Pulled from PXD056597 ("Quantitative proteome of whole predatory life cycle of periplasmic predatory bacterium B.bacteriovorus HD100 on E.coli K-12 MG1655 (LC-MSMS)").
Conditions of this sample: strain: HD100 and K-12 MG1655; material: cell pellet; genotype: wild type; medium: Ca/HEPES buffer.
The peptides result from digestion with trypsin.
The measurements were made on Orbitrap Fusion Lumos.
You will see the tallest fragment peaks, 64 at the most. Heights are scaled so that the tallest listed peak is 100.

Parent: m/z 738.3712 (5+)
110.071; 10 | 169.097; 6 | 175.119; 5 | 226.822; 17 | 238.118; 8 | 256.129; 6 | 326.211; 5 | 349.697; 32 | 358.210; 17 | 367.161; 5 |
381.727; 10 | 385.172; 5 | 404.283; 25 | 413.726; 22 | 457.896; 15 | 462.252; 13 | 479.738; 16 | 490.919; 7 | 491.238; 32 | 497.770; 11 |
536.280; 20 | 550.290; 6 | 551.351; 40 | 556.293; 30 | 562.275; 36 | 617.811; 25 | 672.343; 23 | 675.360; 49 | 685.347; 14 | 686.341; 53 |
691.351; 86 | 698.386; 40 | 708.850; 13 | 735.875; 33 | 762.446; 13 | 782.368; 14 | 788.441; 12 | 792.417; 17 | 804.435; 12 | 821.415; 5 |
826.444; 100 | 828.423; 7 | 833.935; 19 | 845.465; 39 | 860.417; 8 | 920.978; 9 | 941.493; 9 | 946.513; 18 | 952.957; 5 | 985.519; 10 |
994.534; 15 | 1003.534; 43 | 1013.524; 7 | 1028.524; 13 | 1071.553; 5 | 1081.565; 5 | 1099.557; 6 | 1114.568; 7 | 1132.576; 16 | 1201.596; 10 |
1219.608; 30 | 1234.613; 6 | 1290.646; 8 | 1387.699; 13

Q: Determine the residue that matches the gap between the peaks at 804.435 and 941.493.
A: A residue mass of 137.059, that of histidine (H), matches the observed gap of 137.058.

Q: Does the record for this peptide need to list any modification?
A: Affirmative: a TMTpro tag on the N-terminus and oxidation on M18.

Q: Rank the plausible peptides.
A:
  [TMTpro]-GWTDGHLYHVITVGQGVM[Oxidation]GPYASHIPQQYR, probability 99%

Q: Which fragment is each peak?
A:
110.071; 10 imm H | 169.097; 6 none | 175.119; 5 y1 | 226.822; 17 none | 238.118; 8 none | 256.129; 6 none | 326.211; 5 none | 349.697; 32 none | 358.210; 17 none | 367.161; 5 none |
381.727; 10 none | 385.172; 5 none | 404.283; 25 none | 413.726; 22 none | 457.896; 15 b9+++ | 462.252; 13 none | 479.738; 16 b6++ | 490.919; 7 b10+++ | 491.238; 32 none | 497.770; 11 none |
536.280; 20 b7++ | 550.290; 6 y9++ | 551.351; 40 none | 556.293; 30 none | 562.275; 36 none | 617.811; 25 b8++ | 672.343; 23 none | 675.360; 49 none | 685.347; 14 none | 686.341; 53 b9++ |
691.351; 86 y5 | 698.386; 40 none | 708.850; 13 y12++ | 735.875; 33 b10++ | 762.446; 13 none | 782.368; 14 y13++ | 788.441; 12 none | 792.417; 17 b11++ | 804.435; 12 y6 | 821.415; 5 b5 |
826.444; 100 none | 828.423; 7 none | 833.935; 19 b12-H2O++ | 845.465; 39 none | 860.417; 8 y15++ | 920.978; 9 b14++ | 941.493; 9 y7 | 946.513; 18 none | 952.957; 5 y17++ | 985.519; 10 none |
994.534; 15 none | 1003.534; 43 none | 1013.524; 7 b16++ | 1028.524; 13 y8 | 1071.553; 5 b7 | 1081.565; 5 none | 1099.557; 6 y9 | 1114.568; 7 none | 1132.576; 16 none | 1201.596; 10 none |
1219.608; 30 none | 1234.613; 6 b8 | 1290.646; 8 none | 1387.699; 13 none
Probably mixed in: [TMTpro]-VFM[Oxidation]QPASEGTGIIAGGAMR, charge 3, m/z 738.38; its peaks: y5 491.238, b2 551.351, y6 562.275, y7 675.360, b3 698.386, y8 788.441, b4 826.444, y9 845.465, y10 946.513, b6 994.534, y11 1003.534, b7 1081.565, y12 1132.576, y13 1219.608, y14 1290.646, y15 1387.699